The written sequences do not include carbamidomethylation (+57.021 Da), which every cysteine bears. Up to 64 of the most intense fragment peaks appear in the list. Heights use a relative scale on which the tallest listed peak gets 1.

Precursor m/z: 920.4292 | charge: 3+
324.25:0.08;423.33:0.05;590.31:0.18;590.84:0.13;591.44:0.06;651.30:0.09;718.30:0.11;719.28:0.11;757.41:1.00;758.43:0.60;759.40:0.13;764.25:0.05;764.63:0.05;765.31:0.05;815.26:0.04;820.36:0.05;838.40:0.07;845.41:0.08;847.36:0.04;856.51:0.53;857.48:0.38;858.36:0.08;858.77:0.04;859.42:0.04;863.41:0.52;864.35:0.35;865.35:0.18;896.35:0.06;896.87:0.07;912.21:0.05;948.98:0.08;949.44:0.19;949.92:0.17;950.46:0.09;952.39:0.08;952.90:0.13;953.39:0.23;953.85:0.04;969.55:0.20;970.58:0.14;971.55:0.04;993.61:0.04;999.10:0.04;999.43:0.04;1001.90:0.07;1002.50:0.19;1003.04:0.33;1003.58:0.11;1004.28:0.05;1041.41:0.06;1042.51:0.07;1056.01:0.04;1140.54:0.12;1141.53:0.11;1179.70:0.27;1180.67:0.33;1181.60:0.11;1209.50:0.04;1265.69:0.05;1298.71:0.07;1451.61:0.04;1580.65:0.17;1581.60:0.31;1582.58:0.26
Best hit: SGSCCVLVSEENEEPIIVPEEVAGR (0.90)
PTMs: only the fixed ones | Mass error: -4.8 ppm | Explained intensity: 53% | Bonds covered: 8 of 24 | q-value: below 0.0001 | Protein match: Fructose-1,6-bisphosphatase, cytosolic (AB1Y20_002302, A0AB34JBB3) | Residues: 90-114 | Organism: Prymnesium parvum | Precursor neutral mass: 2758.266 Da | Order not fixed by the main ion series: S1-V6, S9-E13, P15-I16, P19-R25
Annotation: 757.41: y7, 758.43: y7 M+1, 856.51: y8, 863.41: b8, 857.48: y8 M+1, 864.35: b8 M+1, 1179.70: y11, 969.55: y9, 949.44: y17²⁺, 590.31: y11²⁺, 1580.65: b14, 970.58: y9 M+1, 952.90: b17²⁺, 651.30: b6, 845.41: b8-H2O, 838.40: y8-H2O, 1001.90: b18²⁺, 764.25: b7, 1451.61: b13

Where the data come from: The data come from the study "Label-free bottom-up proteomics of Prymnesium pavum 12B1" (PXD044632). The sample originates from Prymnesium parvum. Sample details: strain: 12B1; material: lyophilized cell pellet; extract: tryptic peptides (urea/SDS lysate). The sample was digested using trypsin. Fragmentation: CID; instrument: Orbitrap Fusion. Expect fragment mass errors of up to 0.5 m/z.